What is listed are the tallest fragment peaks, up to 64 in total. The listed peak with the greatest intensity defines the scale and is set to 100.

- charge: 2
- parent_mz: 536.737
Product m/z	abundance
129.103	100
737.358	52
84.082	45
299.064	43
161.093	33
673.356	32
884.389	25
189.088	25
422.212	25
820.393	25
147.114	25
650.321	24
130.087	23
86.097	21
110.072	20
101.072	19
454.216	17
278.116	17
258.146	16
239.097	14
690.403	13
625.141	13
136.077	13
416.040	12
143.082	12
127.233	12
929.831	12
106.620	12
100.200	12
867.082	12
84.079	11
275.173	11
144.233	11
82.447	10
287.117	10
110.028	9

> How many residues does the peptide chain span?
The peptide is 9 residues long.

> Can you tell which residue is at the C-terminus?
Lysine, i.e. K.

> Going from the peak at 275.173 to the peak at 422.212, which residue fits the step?
The peaks are 147.039 apart, matching methionine (M) with oxidation with residue mass 147.035.

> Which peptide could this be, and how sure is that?
TSM(ox)SDLM(ox)QK
Probability: 0.99

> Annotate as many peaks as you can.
{"y1+": 147.11, "y2+": 275.17, "y3+": 422.21, "y5+": 650.32, "y6+": 737.36, "y7+": 884.39, "b2+": 189.09, "y1-H2O+": 129.10, "y1-NH3+": 130.09, "y2-NH3+": 258.15, "y6-CH4SO+": 673.36, "y7-CH4SO+": 820.39, "a2+": 161.09, "immonium K-NH3": 84.08, "immonium L/I": 86.10, "immonium Q": 101.07}

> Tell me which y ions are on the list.
y1, y2, y3, y5, y6 and y7.